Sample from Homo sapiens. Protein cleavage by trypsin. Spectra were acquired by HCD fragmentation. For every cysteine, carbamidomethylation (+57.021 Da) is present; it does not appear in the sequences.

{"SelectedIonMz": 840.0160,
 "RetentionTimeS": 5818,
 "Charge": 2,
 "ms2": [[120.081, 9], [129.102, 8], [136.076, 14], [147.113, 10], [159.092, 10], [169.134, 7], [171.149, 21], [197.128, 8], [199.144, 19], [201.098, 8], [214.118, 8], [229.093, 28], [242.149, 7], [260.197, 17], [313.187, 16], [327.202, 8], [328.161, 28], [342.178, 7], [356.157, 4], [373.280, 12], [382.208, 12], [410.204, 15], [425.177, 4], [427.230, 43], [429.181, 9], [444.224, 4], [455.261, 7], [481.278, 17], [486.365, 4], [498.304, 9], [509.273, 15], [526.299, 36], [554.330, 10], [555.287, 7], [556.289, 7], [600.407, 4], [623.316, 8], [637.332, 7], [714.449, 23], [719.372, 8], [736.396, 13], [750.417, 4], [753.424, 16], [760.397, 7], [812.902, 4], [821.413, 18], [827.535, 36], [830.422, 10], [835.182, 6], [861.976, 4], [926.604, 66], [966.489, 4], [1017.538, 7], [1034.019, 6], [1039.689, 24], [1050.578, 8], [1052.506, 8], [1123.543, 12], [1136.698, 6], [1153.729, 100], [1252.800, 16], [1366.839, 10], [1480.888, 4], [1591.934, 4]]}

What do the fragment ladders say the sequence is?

The uncharged mass of the precursor at m/z 840.0160 (2+) is 1678.017 Da.

The y ladder begins at 19.018 (water plus a proton) and is read from the C-terminus:
y1 147.113: +128.095 = K
y2 260.197: +113.084 = L/I
y3 373.280: +113.083 = L/I
y4 486.365: +113.085 = L/I
y5 600.407: +114.042 = N
y6 714.449: +114.042 = N
y7 827.535: +113.086 = L/I
y8 926.604: +99.069 = V
y9 1039.689: +113.085 = L/I
y10 1153.729: +114.040 = N
y11 1252.800: +99.071 = V
y12 1366.839: +114.039 = N
y13 1480.888: +114.049 = N
The whole peptide (MH+) lies 198.14 above the last y ion, matching a mass that would fit V + V

b series, reading in from the N-terminus, initial value a proton (1.007):
b2 199.144: +198.137 = a mass that would fit V + V
b3 313.187: +114.043 = N
b4 427.230: +114.043 = N
b5 526.299: +99.069 = V
b7 753.424: +227.125 = a gap that may be A + R, or L/I + N, or Q + V (this step gives no order)

From these steps alone: (198.137 Da)NNVNLVLNNLLLK. Any L could be I.

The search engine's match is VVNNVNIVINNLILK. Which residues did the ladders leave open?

198.137: VV, 198.137 by calculation
Calculated mass 1678.014 Da; observed 1678.017 Da.

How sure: very strong
Fragment annotation: 147.113 (y1) | 260.197 (y2) | 373.280 (y3) | 486.365 (y4) | 600.407 (y5) | 714.449 (y6) | 827.535 (y7) | 926.604 (y8) | 1039.689 (y9) | 1153.729 (y10) | 1252.800 (y11) | 1366.839 (y12) | 1480.888 (y13) | 199.144 (b2) | 313.187 (b3) | 427.230 (b4) | 526.299 (b5) | 753.424 (b7) | 129.102 (y1-H2O) | 1136.698 (y10-NH3) | 410.204 (b4-NH3) | 509.273 (b5-NH3) | 623.316 (b6-NH3) | 736.396 (b7-NH3) | 171.149 (a2) | 498.304 (a5) | 201.098 (int(NN-CO)) | 214.118 (int(VN)) | 229.093 (int(NN)) | 327.202 (int(VNI)) | 328.161 (int(VNN)) | 342.178 (int(INN)) | 455.261 (int(INNL))